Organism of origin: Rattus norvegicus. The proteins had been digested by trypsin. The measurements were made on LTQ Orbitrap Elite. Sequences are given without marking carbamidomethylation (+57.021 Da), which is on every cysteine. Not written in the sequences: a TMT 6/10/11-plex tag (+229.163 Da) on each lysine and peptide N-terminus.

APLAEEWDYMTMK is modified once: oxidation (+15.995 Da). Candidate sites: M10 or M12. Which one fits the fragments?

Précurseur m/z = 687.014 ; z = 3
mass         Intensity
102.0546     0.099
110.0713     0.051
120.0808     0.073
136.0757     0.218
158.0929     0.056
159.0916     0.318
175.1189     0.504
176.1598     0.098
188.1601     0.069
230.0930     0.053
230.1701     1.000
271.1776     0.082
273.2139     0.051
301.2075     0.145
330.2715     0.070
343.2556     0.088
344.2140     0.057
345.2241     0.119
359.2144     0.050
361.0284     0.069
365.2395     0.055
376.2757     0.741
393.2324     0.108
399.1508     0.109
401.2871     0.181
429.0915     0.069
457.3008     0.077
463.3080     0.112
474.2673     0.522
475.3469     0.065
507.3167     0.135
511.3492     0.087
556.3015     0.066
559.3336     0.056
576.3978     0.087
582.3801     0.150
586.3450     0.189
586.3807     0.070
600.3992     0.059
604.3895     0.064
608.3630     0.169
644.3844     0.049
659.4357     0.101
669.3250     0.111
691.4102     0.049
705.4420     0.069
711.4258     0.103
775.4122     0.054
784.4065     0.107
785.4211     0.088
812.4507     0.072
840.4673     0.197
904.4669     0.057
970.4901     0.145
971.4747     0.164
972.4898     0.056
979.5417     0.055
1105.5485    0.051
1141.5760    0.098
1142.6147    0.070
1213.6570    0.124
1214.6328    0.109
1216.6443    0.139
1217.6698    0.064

Assigned site M10: APLAEEWDYM[+15.9949]TMK. The signal assigned to y2+ at 507.3167 and y3+ at 608.3630 is compatible with M10 and not with M12.

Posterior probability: 0.99
Fragment matches: y1+ at 376.2757 | y2+ at 507.3167 | y3+ at 608.3630 | b1+ at 301.2075 | b3+ at 511.3492 | b4+ at 582.3801 | b5+ at 711.4258 | b6+ at 840.4673 | b8+ at 1141.5760 | a1+ at 273.2139 | imm. E at 102.0546 | imm. Y at 136.0757 | imm. W at 159.0916 | cleaved tag at 230.1701